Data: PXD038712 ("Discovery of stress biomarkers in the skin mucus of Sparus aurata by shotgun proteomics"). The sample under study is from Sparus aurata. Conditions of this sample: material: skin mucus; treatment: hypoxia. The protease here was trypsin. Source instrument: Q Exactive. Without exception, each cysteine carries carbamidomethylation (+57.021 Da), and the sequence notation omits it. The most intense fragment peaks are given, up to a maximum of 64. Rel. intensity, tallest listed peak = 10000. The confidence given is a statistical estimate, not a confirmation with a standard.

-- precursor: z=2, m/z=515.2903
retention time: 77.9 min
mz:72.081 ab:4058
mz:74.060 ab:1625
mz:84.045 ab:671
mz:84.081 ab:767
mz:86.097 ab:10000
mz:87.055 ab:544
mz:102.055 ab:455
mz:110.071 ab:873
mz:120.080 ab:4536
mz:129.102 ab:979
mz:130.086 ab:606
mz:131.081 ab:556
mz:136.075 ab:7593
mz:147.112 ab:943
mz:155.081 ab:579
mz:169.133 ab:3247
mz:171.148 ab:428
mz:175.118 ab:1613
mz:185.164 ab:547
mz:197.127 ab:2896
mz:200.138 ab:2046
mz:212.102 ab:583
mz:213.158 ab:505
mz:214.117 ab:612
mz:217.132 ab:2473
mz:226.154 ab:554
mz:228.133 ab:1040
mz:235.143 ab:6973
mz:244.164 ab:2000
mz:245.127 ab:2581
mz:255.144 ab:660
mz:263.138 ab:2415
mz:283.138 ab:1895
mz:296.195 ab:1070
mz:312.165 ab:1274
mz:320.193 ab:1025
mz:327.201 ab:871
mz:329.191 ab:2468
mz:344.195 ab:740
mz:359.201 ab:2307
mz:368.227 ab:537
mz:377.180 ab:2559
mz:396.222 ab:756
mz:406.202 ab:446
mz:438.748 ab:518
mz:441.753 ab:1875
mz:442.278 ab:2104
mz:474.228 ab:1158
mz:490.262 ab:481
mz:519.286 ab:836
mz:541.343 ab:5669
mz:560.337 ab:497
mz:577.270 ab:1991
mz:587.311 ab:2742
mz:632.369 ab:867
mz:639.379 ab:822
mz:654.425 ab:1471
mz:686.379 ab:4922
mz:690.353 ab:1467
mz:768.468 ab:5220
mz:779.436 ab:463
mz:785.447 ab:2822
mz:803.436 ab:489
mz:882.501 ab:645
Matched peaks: immonium V (72.081), immonium L/I (86.097), immonium F (120.080), y1 (175.118), a2 (217.132), b2 (245.127), y2-NH3 (255.144), internal-PVV (296.195), b3 (344.195), y3 (359.201), y8^2 (441.753), y4 (474.228), y5 (587.311), y6 (686.379), y7 (785.447), y8 (882.501)
Sequence: FPVVLDSPR [0.99]
Modified residues: none; Molecular formula: C48H76N12O13; Monoisotopic mass: 1028.5655 Da; Precursor error: +0.5 ppm; Explained intensity: 37%; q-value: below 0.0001; Protein: protein-arginine deiminase (PADI1, A0A671YIK1); Organism: Sparus aurata; Precursor neutral mass: 1028.566 Da; Order not shown by the fragments: S7-P8
Likely interfering peptide: YVNIVIPGR, 2+, precursor 515.81. Ions: b2 (263.138), y3 (329.191), b3 (377.180), y4 (442.278), b4 (490.262), y5 (541.343), y6 (654.425), y7 (768.468)